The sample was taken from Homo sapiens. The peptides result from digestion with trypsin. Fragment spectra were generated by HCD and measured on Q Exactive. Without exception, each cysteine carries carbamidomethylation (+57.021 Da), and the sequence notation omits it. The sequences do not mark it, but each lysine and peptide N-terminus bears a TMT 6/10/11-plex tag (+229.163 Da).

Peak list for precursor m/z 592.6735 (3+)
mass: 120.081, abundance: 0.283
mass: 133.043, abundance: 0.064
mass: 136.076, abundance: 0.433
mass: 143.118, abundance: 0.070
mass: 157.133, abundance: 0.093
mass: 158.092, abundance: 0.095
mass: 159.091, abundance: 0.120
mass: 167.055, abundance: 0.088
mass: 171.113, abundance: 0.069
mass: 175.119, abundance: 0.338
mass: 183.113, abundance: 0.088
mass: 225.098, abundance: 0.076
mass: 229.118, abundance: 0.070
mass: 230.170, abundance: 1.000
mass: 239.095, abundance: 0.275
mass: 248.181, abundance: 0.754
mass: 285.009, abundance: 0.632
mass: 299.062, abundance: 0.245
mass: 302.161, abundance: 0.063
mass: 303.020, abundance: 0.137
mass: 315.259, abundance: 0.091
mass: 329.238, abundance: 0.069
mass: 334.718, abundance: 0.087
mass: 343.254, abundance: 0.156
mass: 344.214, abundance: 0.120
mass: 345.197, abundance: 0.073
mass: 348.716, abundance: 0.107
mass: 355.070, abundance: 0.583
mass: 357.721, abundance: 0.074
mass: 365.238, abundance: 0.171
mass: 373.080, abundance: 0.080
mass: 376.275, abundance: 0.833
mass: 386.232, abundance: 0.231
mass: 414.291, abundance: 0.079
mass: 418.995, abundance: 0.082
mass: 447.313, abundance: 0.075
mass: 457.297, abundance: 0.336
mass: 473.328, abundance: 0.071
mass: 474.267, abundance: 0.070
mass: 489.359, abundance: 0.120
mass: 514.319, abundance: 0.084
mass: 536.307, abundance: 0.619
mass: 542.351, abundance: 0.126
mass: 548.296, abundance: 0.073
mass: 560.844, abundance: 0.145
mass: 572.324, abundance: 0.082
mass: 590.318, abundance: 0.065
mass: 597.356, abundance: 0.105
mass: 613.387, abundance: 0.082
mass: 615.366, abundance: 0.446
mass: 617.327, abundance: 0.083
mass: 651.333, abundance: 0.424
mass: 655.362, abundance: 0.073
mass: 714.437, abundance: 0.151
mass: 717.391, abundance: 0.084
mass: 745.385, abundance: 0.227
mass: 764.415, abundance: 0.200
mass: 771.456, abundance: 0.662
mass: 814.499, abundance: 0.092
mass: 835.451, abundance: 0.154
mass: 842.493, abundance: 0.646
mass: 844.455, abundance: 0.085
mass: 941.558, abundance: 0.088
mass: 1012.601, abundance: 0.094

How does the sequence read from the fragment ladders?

Given a precursor m/z of 592.6735 and a charge of 3+, the neutral mass equals 1774.999 Da.

y fragments, read from the C-terminus, starting with one water and one proton (19.018):
y1 376.275: +357.257 = K(+229.16)
y2 536.307: +160.032 = C(+57.02)
y3 651.333: +115.026 = D
y4 764.415: +113.082 = L/I
y5 835.451: +71.036 = A
What is left from the last y ion to MH+: 940.55 = an open gap

b ions, from the N-terminus, starting at a proton (1.007):
b1 344.214: +343.207 = N with the terminal +229.16
b2 457.297: +113.083 = L/I
b3 514.319: +57.022 = G
b4 615.366: +101.047 = T
b5 714.437: +99.071 = V
b6 771.456: +57.019 = G
b7 842.493: +71.037 = A
b8 941.558: +99.065 = V
b9 1012.601: +71.043 = A

So the match is NLGTVGAVALDCK, and its mass works out to 1775.002 Da. Caveat: nothing in these steps tells L from I.

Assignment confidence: secure, 99%
Fragment assignments: 133.043 immonium C(cam); 230.170 whole tag; 344.214 b1; 376.275 y1; 457.297 b2; 514.319 b3; 536.307 y2; 572.324 y9-H2O++; 597.356 b4-H2O; 615.366 b4; 651.333 y3; 714.437 b5; 764.415 y4; 771.456 b6; 814.499 a7; 835.451 y5; 842.493 b7; 941.558 b8; 1012.601 b9